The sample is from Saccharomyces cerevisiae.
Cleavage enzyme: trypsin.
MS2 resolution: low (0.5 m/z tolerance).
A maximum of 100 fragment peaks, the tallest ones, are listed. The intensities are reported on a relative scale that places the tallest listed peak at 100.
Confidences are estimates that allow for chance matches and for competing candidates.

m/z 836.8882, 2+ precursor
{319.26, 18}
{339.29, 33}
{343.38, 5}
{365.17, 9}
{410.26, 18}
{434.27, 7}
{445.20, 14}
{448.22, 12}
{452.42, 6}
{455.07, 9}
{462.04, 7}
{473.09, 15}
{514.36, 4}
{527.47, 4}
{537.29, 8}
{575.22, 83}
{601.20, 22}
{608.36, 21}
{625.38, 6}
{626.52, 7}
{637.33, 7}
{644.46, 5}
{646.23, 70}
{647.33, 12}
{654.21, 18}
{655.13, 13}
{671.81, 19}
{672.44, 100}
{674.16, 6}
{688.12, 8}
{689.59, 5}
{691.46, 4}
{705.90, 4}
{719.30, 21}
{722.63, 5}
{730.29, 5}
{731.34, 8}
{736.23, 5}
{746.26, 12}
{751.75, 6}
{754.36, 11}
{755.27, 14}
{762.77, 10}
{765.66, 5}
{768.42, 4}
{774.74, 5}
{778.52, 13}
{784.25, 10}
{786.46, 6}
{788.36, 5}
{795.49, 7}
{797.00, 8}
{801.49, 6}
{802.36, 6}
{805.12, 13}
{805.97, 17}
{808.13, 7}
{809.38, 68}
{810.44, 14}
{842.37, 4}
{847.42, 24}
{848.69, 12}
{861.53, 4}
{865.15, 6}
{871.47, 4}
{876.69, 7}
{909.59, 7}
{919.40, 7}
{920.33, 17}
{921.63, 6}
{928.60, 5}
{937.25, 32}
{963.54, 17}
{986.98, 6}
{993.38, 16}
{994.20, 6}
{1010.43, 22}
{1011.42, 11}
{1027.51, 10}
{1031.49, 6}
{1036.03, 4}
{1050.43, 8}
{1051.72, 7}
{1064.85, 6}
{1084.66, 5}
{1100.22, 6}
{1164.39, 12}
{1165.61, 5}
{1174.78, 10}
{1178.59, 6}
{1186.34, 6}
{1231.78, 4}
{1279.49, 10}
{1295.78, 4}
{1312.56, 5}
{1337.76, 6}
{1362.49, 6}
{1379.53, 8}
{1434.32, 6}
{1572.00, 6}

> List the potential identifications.
FM[Oxidation]VDNLQYPTESGR [secure]

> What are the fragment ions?
319.26 y3 | 448.22 y4 | 646.23 y6 | 647.33 y6 iso1 | 719.30 b6-NH3 | 736.23 b6 | 754.36 y13-H2O 2+ | 809.38 y7 | 810.44 y7 iso1 | 847.42 b7-NH3 | 919.40 y8-H2O | 920.33 y8-NH3 | 937.25 y8 | 1010.43 b8-NH3 | 1011.42 b8-NH3 iso1 | 1027.51 b8 | 1050.43 y9 | 1164.39 y10 | 1279.49 y11

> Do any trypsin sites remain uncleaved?
No, none.

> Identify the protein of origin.
U3 small nucleolar RNA-associated protein 20 (UTP20, P35194), residues 2063 to 2076.

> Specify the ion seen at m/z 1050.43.
The peak at m/z 1050.43 is y9: the last 9 residues (LQYPTESGR), charge 1+.